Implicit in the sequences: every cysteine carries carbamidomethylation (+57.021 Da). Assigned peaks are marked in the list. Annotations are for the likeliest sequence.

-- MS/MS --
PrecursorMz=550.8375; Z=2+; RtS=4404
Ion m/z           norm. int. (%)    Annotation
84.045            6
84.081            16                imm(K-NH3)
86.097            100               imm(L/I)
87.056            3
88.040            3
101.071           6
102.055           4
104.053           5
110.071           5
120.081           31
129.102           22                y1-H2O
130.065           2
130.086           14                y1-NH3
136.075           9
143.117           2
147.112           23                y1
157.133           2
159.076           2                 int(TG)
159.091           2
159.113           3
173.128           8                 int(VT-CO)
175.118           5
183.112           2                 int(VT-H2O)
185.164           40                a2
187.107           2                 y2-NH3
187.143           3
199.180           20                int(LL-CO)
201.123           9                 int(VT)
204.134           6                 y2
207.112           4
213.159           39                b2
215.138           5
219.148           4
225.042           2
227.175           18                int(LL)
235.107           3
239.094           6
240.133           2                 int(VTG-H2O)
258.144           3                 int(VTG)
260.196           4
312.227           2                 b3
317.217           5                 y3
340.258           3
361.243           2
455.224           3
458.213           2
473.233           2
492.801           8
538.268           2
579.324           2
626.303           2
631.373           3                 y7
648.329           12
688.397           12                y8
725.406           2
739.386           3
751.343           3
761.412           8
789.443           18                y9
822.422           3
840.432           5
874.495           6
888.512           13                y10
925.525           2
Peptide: VLVTGGSGLLGK
Estimated probability: 0.99
Other candidates: none found
Mods: none | Formula: C49H89N13O15 | Calculated mass: 1099.6601 Da | Precursor error: +0.3 ppm | Intensity explained: 67% | Precursor neutral mass: 1099.660 Da | Stretches of unproven order: V1-L2, G6-L9
Likely also present: DWRPAITIK/2 at m/z 550.32, with 260.196 (y2), 361.243 (y3), 458.213 (b3), 626.303 (b5), 739.386 (b6), 840.432 (b7)

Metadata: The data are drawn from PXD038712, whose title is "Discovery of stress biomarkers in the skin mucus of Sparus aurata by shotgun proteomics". Sample: Sparus aurata. Sample conditions: material: skin mucus; treatment: hypoxia. Enzyme used for proteolysis: trypsin. For these measurements the instrument was Q Exactive.